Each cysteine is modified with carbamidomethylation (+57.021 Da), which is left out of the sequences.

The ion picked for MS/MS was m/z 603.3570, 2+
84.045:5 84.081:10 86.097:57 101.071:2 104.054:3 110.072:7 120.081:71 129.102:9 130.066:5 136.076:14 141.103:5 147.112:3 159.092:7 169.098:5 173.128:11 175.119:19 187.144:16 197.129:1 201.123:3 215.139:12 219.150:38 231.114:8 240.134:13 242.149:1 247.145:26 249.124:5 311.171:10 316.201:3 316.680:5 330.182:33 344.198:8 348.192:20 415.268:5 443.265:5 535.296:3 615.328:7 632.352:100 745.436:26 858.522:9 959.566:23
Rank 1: VFTIIPAAAFR
Assignment confidence: 99%
Mods: none; Elemental formula: C59H92N14O13; Precursor mass error: +2.2 ppm; Explained intensity: 84%; Bonds covered: 6 of 10; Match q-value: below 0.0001
Assignments: 632.352 y6, 120.081 imm. F, 86.097 imm. L/I, 219.150 a2, 330.182 b3-H2O, 745.436 y7, 247.145 b2, 959.566 y9, 348.192 b3, 175.119 y1, 187.144 int. TI-CO, 240.134 int. PAA, 215.139 int. TI, 311.171 int. PAAA, 858.522 y8, 231.114 int. FT-H2O, 615.328 y6-NH3, 443.265 b4-H2O, 169.098 int. PA, 249.124 int. FT, 141.103 int. PA-CO, 316.680 y6²⁺, 535.296 y5, 197.129 int. TI-H2O

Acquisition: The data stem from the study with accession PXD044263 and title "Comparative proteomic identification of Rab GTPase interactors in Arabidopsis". Sample: Arabidopsis thaliana. Conditions of this sample: strain: Col-0; material: roots; treatment: naphthyl acetic acid; dose: 5 µM; time: 3 days after treatment (17 days growth); medium: 0.3x Murashige and Skoog, 1% sucrose, liquid; extract: anti-GFP co-immunoprecipitation of crosslinked microsomes. The peptides result from digestion with trypsin. Source instrument: Q Exactive.